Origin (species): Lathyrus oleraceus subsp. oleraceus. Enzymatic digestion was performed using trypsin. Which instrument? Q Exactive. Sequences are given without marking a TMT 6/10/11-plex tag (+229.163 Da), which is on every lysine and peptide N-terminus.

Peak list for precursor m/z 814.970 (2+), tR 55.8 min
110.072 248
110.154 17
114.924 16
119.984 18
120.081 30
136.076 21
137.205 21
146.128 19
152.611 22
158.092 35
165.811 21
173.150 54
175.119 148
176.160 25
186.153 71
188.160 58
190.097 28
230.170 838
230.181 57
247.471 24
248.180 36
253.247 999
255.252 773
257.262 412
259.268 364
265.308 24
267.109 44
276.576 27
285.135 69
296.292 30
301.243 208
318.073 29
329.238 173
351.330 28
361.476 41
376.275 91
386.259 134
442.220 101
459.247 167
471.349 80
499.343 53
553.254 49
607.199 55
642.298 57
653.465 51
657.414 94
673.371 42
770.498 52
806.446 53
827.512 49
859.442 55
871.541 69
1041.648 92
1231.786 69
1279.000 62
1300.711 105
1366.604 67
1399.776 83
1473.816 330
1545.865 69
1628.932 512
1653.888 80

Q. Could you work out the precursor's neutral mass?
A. First m/z − 1.00728, then × 2: 1627.925 Da.

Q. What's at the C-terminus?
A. R = arginine.

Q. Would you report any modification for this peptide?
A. No reportable modification.

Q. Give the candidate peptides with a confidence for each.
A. VGLTGLTVAEHFR
How sure: near certain

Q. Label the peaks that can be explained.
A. Imm-H = 110.072 | Imm-F = 120.081 | y1-NH3 = 158.092 | y1 = 175.119 | intact tag = 230.170 | a1 = 301.243 | b1 = 329.238 | b2 = 386.259 | y3-NH3 = 442.220 | y3 = 459.247 | a3 = 471.349 | b3 = 499.343 | y5-NH3 = 642.298 | b5 = 657.414 | b6 = 770.498 | y7 = 859.442 | b7 = 871.541 | b9 = 1041.648 | y12 = 1300.711 | prec = 1628.932

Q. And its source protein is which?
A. ATP synthase subunit beta (KIW84_065960, A0A9D4WEE2, Pisum sativum), residues 323 to 335; it is shared, with other genes numbering 2.

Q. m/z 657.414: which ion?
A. m/z 657.414 = b5; the first 5 residues (VGLTG), charge 1+.

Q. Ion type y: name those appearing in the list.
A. y1, y3, y7 and y12.